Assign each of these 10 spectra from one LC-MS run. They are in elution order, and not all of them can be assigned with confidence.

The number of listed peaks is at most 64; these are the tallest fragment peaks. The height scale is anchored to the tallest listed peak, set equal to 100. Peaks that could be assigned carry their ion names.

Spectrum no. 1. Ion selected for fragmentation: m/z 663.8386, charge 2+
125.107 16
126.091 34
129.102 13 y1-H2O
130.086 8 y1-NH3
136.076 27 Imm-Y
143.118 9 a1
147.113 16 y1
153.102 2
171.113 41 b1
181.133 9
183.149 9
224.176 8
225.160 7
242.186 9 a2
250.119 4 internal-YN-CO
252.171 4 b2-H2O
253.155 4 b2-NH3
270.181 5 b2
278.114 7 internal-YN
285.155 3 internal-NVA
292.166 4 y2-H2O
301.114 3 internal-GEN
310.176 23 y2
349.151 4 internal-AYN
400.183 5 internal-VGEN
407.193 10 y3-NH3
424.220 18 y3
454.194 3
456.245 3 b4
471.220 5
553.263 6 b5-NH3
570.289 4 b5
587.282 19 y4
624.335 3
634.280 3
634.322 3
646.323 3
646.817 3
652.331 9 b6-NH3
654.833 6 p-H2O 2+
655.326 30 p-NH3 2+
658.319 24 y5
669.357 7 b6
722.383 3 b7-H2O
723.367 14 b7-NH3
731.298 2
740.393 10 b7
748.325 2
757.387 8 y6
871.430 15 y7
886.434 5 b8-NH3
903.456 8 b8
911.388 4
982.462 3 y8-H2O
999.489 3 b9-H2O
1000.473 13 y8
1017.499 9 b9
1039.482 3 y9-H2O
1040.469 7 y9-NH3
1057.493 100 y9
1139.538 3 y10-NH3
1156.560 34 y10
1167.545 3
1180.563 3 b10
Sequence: (ac)-KVGENVAYNYK - strong

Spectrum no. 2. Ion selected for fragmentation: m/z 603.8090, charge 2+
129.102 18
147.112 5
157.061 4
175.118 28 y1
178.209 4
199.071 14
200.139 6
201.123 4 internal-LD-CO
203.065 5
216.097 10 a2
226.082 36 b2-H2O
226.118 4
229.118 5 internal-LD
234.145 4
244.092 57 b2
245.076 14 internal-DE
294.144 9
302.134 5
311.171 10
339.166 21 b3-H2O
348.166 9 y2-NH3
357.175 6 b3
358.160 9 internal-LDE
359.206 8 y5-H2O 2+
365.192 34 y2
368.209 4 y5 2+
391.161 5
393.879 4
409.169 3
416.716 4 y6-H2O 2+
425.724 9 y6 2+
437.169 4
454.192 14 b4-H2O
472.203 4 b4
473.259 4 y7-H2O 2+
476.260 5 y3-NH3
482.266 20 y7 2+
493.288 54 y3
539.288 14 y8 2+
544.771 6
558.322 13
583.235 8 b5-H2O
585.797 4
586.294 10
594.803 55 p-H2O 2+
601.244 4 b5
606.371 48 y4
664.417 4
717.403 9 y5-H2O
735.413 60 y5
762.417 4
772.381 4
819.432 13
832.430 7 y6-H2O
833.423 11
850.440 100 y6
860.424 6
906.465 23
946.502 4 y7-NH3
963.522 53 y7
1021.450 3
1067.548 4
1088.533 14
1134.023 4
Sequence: ENLDEIKW(kyn)R - strong

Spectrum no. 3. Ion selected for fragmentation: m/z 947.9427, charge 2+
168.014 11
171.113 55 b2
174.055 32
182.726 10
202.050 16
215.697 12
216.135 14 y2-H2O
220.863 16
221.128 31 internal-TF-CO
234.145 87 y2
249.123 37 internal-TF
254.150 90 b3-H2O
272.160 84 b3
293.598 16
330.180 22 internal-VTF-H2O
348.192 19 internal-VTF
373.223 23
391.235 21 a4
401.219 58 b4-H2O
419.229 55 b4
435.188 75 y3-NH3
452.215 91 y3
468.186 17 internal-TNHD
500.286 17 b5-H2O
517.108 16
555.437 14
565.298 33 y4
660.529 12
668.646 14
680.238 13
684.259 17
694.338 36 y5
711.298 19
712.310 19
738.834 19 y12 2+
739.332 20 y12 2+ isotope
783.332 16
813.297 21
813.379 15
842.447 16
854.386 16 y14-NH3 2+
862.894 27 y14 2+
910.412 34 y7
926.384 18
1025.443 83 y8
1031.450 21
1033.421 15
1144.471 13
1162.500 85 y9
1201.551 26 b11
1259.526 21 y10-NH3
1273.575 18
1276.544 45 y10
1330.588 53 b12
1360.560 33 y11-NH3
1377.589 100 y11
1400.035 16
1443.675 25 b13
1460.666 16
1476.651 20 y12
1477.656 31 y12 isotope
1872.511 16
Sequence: AVTFVTNHDTDEIW(diox)SK - strong

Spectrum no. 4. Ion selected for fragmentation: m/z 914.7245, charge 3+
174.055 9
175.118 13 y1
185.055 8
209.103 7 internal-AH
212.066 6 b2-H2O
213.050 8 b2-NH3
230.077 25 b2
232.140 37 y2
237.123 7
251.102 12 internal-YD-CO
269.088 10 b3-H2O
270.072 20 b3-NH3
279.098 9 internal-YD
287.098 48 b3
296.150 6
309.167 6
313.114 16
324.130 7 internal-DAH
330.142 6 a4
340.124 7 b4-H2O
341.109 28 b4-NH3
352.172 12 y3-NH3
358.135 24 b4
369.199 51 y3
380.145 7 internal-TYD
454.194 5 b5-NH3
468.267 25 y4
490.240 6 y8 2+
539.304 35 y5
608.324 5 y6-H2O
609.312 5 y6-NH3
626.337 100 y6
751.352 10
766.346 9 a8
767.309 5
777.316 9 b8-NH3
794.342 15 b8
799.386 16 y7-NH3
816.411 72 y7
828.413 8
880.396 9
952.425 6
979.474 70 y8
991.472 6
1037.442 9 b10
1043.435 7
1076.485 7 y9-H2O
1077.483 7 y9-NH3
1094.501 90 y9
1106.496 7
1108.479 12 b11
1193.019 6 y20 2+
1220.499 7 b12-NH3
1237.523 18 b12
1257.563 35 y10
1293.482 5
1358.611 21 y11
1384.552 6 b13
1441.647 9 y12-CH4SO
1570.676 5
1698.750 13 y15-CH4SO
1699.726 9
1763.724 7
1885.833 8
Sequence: DNGALDAHWGAEM(ox)TYDYW(kyn)SAVHGR - strong

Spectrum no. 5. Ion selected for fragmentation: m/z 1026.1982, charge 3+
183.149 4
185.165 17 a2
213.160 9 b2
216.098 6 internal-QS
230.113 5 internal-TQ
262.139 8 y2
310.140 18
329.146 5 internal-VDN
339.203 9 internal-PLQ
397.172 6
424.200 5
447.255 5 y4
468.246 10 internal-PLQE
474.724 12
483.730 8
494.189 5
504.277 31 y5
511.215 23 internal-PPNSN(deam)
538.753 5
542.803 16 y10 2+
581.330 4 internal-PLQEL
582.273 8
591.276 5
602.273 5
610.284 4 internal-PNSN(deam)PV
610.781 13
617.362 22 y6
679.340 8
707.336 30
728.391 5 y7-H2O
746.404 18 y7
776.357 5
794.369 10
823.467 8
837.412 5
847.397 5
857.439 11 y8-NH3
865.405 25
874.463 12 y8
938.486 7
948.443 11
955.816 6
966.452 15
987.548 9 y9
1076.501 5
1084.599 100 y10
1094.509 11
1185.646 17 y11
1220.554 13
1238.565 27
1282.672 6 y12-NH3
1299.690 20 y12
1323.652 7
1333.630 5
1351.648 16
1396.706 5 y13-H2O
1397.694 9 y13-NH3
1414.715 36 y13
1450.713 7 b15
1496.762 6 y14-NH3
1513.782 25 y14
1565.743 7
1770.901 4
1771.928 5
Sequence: IVPPNSN(deam)PVSATQSGIVDNTPLQELGGKDK - weak; IVPPN(deam)SNPVSATQSGIVDNTPLQELGGKDK - weak; IVPPNSNPVSATQ(deam)SGIVDNTPLQELGGKDK - very weak
The doubt is over which residue is modified.

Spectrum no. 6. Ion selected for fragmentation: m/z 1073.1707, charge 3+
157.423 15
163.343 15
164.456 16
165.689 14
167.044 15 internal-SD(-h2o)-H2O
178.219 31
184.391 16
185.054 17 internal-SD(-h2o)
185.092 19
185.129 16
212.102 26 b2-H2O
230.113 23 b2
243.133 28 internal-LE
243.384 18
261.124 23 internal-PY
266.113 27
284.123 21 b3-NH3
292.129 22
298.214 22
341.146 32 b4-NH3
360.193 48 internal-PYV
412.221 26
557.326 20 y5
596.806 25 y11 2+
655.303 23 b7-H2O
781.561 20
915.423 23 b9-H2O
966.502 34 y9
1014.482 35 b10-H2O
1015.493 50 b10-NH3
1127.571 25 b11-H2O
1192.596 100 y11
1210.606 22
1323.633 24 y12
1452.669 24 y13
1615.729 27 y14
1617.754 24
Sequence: QTAGVDTPYVLEDNVYEMPEGNHTIISD(-h2o)K - very weak; QTAGVDTPYVLEDNVYEMPEGNHTIIS(-h2o)DK - very weak
The doubt is over which residue is modified.

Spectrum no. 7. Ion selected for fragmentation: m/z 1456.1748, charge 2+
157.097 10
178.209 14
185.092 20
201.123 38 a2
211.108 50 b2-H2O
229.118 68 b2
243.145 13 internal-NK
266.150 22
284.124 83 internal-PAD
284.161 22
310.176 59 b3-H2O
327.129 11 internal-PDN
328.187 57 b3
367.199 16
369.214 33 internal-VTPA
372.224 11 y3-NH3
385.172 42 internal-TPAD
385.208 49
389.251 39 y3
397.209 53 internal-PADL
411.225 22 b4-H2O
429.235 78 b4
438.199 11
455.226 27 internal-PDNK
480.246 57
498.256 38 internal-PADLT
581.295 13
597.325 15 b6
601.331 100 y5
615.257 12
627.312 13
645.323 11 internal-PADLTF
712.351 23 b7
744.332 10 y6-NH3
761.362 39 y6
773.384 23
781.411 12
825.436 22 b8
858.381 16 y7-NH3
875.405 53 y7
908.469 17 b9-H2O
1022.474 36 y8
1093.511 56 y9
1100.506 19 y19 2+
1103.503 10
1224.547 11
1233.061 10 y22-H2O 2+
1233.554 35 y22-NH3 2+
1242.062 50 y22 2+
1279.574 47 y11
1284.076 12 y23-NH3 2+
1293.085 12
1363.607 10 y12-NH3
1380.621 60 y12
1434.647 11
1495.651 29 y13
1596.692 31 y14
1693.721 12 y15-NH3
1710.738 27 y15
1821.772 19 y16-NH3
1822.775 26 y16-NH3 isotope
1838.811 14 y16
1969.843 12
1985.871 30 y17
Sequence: (+26)-TTVTPADLTFQNTDTGEAFNC(cam)PDNKK - strong

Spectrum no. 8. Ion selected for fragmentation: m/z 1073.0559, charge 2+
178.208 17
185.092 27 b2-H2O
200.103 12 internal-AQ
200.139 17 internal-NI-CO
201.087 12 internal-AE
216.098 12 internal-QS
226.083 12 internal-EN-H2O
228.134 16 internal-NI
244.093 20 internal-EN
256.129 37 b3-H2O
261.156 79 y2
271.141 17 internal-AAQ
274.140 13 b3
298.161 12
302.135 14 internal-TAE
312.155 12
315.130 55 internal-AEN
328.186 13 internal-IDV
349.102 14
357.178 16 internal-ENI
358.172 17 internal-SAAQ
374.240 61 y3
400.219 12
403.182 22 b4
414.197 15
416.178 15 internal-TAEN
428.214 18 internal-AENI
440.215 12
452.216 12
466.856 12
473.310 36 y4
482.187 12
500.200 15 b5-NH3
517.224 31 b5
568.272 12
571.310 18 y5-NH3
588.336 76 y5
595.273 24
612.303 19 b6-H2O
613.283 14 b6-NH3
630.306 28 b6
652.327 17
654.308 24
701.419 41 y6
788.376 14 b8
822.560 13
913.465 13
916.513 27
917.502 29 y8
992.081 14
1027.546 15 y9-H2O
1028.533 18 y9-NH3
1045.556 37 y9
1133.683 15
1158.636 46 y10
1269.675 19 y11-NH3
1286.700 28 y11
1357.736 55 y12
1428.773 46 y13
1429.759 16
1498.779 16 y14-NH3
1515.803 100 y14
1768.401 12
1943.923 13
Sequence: TTAENISAAQIQSQ(deam)IDVLNK - weak; TTAENISAAQIQ(deam)SQIDVLNK - very weak
The doubt is over which residue is modified.

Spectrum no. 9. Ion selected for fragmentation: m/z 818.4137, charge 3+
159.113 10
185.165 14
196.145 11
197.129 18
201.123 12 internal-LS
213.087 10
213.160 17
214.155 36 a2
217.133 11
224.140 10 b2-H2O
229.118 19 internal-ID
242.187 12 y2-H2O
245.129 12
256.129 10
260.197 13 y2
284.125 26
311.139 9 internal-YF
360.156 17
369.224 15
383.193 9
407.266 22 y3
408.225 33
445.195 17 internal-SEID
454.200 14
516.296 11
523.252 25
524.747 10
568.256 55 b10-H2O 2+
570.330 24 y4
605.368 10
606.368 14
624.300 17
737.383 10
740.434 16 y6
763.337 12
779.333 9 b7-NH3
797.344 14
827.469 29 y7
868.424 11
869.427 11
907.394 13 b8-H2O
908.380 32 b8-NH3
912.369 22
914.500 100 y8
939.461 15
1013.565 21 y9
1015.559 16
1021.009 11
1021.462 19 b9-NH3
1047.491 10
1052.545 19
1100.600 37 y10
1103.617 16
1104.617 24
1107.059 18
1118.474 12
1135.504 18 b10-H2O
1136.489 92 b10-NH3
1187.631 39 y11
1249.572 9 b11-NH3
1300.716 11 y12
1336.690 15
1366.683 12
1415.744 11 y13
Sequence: QINN(deam)THSEIDLSSVSSGLYFLK - weak; QIN(deam)NTHSEIDLSSVSSGLYFLK - weak
The doubt is over which residue is modified.

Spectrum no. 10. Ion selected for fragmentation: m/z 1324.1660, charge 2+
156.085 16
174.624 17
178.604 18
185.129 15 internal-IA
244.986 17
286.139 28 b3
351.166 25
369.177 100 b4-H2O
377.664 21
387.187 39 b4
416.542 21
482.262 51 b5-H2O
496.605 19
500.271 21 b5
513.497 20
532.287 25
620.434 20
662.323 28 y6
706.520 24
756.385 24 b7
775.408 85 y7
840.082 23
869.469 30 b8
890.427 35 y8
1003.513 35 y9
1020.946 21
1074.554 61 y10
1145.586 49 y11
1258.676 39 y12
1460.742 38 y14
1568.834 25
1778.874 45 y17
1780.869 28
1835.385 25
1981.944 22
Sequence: (+26)-TGTTIQQLGNFSDIAALDLNNSATR - strong

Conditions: Source organism: Flavobacterium johnsoniae UW101. The sample: strain: UW101; extract: SDS-PAGE gel bands, trypsin digest. The enzyme used for digestion was trypsin. For these measurements the instrument was Orbitrap Fusion Lumos.